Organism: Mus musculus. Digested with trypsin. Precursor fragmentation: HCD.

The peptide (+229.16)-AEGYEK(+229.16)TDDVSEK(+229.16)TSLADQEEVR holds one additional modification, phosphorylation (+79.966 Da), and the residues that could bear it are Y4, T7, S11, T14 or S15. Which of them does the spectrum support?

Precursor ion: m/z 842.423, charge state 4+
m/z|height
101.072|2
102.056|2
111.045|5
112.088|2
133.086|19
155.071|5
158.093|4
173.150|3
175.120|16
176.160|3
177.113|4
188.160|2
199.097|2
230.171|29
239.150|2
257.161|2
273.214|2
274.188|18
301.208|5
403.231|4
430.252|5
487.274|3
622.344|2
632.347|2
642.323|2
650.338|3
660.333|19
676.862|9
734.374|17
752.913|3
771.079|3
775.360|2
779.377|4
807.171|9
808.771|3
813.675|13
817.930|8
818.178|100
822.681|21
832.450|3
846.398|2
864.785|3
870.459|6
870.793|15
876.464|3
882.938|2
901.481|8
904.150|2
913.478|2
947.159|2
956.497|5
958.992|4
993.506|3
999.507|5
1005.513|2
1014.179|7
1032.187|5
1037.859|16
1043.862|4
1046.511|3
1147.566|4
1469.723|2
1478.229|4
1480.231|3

For y11++ at 752.913 and y10+ at 1147.566, S11 gives a match and placement on T14 gives none. Localization to S11 is in line with b8++ at 676.862 and b9++ at 734.374; localization to T7 is not. S11 fits y11++ at 752.913, y9+ at 1046.511 and y10+ at 1147.566; the alternative, S15, fails to. So it is S11: (+229.16)-AEGYEK(+229.16)TDDVS(+79.97)EK(+229.16)TSLADQEEVR.

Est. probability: 99%
Assignments:
101.072: Imm-Q
102.056: Imm-E
112.088: Imm-R-NH3
158.093: y1-NH3+
175.120: y1+
230.171: intact tag
257.161: y2-NH3+
273.214: a1+
274.188: y2+
301.208: b1+
403.231: y3+
430.252: b2+
487.274: b3+
622.344: a4+
642.323: y5-H2O+
650.338: b4+
660.333: y5+
676.862: b8++
734.374: b9++
752.913: y11++
775.360: y6+
779.377: b5+
817.930: precursor-H3PO4++++
846.398: y7+
882.938: b12-H3PO4++
901.481: y14-H3PO4++
958.992: y15-H3PO4++
1046.511: y9+
1147.566: y10+